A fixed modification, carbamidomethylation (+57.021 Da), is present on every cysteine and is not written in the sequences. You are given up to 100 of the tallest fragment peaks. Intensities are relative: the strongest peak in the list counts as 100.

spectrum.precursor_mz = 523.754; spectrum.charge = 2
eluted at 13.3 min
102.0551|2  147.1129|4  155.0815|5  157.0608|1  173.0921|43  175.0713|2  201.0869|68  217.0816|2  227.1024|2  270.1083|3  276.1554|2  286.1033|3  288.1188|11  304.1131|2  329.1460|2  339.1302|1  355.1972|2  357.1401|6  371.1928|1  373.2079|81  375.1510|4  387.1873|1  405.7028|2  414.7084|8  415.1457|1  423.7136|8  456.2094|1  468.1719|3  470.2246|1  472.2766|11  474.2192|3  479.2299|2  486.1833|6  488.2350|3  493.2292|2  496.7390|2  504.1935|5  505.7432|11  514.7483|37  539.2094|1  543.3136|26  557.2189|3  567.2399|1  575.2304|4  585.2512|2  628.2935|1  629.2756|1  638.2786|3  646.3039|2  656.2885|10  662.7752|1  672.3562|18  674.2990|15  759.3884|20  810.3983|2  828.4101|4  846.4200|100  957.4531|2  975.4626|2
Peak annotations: 102.0551 -> immonium E | 147.1129 -> y1 | 157.0608 -> internal-SS-H2O | 173.0921 -> a2 | 175.0713 -> internal-SS | 201.0869 -> b2 | 217.0816 -> internal-ES | 227.1024 -> internal-PE | 270.1083 -> b3-H2O | 276.1554 -> y2 | 286.1033 -> internal-ESS-H2O | 288.1188 -> b3 | 304.1131 -> internal-ESS | 355.1972 -> y3-H2O | 357.1401 -> b4-H2O | 371.1928 -> y7-H2O²⁺ | 373.2079 -> y3 | 375.1510 -> b4 | 387.1873 -> internal-SEAV | 414.7084 -> y8-H2O²⁺ | 423.7136 -> y8²⁺ | 472.2766 -> y4 | 479.2299 -> y9-H2O²⁺ | 486.1833 -> b5-H2O | 488.2350 -> y9²⁺ | 504.1935 -> b5 | 514.7483 -> prec-H2O²⁺ | 543.3136 -> y5 | 557.2189 -> b6-H2O | 575.2304 -> b6 | 646.3039 -> a7 | 656.2885 -> b7-H2O | 672.3562 -> y6 | 674.2990 -> b7 | 759.3884 -> y7 | 828.4101 -> y8-H2O | 846.4200 -> y8 | 957.4531 -> y9-H2O | 975.4626 -> y9
Candidates, best first:
1. AESSEAVPEK, near certain
Calculated mass: 1045.4928 Da | Intensity explained: 92% | Backbone bonds with an ion: 9 of 9 | Precursor neutral mass: 1045.493 Da

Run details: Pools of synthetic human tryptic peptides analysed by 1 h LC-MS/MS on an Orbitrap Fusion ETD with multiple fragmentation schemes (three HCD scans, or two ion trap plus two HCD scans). Recorded for this sample: run type: standard. Fragment ions were generated by HCD. Sample: chemically synthesised peptides.